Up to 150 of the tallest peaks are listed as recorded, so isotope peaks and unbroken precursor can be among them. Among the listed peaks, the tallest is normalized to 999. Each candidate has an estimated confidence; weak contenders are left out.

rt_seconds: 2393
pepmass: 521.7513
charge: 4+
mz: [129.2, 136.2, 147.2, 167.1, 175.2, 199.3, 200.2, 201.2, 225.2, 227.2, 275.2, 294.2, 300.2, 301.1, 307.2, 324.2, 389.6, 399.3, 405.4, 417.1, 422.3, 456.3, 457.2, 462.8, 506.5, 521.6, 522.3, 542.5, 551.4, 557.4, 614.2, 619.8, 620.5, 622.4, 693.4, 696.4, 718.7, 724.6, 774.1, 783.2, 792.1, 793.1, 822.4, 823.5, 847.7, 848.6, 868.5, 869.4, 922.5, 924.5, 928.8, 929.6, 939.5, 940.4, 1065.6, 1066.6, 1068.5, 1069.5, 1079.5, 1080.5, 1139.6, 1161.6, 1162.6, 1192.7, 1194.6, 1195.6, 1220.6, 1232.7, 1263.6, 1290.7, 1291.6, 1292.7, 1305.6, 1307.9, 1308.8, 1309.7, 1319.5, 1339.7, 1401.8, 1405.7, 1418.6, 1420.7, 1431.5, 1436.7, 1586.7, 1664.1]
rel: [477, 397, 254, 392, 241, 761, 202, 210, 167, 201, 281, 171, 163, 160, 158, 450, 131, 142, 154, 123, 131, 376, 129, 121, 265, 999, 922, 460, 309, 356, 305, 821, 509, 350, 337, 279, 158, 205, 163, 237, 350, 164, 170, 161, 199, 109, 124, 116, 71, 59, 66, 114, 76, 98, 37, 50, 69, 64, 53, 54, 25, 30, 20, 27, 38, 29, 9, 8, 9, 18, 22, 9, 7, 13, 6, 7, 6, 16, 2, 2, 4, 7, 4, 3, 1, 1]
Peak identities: y1 147.2; y2 294.2; y3 422.3; y4 551.4; y5 622.4; y6 693.4; y7 822.4; y13 1420.7; b2 324.2; b6^2 389.6; b12^2 696.4; y1-H2O 129.2; y17-H2O^2 940.4; b2-NH3 307.2
Candidate: WHPDKNLDNAAEAAEQFK, 99%
Mods: none
Formula: C92H134N26O30
Monoisotopic mass: 2082.9759 Da
Precursor error: +0.1 ppm
Matched intensity: 22%
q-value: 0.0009
Protein: DnaJ homolog subfamily C member 21 (Dnajc21, E9Q8D0)
Order taken from the database: W1-H2, P3-K5, L7-A11

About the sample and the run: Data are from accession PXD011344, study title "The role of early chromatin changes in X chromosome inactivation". Material from Mus musculus was analysed. Experimental condition: strain: TX1072 female embryonic stem cell line or derived clone; material: embryonic stem cell nuclear extract; extract: anti-FLAG immunoprecipitation, on-bead digest. The protease used was trypsin. Fragmentation by HCD; spectra measured on Orbitrap Fusion. The fragment scans are low resolution (about ±0.5 m/z).